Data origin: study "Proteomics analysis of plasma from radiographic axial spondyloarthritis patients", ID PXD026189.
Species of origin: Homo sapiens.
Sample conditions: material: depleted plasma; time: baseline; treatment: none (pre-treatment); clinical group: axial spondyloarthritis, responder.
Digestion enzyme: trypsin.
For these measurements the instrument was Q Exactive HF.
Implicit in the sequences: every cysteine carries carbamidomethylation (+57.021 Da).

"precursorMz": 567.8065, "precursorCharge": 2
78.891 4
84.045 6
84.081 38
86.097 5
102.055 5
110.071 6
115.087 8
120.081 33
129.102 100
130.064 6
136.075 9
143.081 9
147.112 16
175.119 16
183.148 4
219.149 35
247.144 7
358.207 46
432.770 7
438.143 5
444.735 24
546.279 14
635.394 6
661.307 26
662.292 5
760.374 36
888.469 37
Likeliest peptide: FVKVDSHFR
Estimated probability: 99%
Alternative assignments: nothing close
Mods: none | Intensity explained: 62% | Backbone bonds with an ion: 5 of 8 | Measured neutral mass: 1133.598 Da | Stretches of unproven order: F1-V2, S6-F8
Peak annotations:
78.891 4 = unknown
84.045 6 = unknown
84.081 38 = immonium K-NH3
86.097 5 = unknown
102.055 5 = unknown
110.071 6 = immonium H
115.087 8 = unknown
120.081 33 = immonium F
129.102 100 = unknown
130.064 6 = unknown
136.075 9 = unknown
143.081 9 = unknown
147.112 16 = unknown
175.119 16 = y1
183.148 4 = unknown
219.149 35 = a2
247.144 7 = b2
358.207 46 = b3-NH3
432.770 7 = unknown
438.143 5 = unknown
444.735 24 = y7²⁺
546.279 14 = y4
635.394 6 = unknown
661.307 26 = y5
662.292 5 = unknown
760.374 36 = y6
888.469 37 = y7